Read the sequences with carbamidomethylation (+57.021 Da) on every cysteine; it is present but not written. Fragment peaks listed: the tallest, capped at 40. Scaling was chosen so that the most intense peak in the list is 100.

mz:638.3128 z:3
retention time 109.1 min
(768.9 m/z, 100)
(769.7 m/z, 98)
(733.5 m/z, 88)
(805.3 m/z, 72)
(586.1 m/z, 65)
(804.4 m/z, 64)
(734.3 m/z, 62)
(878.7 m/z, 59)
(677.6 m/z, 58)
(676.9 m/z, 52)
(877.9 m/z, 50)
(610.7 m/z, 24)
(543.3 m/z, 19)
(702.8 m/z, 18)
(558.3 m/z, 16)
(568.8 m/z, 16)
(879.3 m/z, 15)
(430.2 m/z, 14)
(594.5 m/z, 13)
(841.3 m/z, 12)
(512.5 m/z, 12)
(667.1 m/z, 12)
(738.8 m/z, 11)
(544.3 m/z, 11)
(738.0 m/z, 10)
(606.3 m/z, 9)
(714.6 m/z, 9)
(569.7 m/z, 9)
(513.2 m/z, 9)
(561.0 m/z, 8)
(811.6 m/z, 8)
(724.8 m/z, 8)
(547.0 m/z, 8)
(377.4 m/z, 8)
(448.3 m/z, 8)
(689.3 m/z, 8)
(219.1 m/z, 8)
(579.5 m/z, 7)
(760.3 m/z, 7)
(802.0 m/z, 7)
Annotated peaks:
y8 2+	512.5
y9 2+	568.8
y11 2+	676.9
y12 2+	733.5
y13 2+	768.9
y13 3+	513.2
y14 2+	804.4
y15 2+	877.9
b4	377.4
b5	448.3
b11 2+	594.5
b15 2+	841.3
b5-H2O	430.2
b6-H2O	543.3
Peptide: GTFAALSELHCDKLHVD (confidence 0.99)
Modifications: only the fixed ones
Molecular formula: C83H129N23O27S
Error: +0.9 ppm
Intensity explained: 42%
Protein's organism: Bos taurus
Neutral mass: 1911.917 Da
Peptide ends: one end was not made by the enzyme
Residues whose order the peaks leave open: G1-T2, S7-E8, H10-C11, D12-H15, V16-D17

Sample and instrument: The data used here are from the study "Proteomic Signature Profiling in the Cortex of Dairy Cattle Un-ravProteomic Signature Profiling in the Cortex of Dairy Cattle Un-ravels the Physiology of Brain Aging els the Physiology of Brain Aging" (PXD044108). Derived from Bos taurus. Digestion was done with trypsin. Fragment spectra were generated by CID and measured on LTQ Orbitrap. The fragment scans are low resolution (about ±0.5 m/z).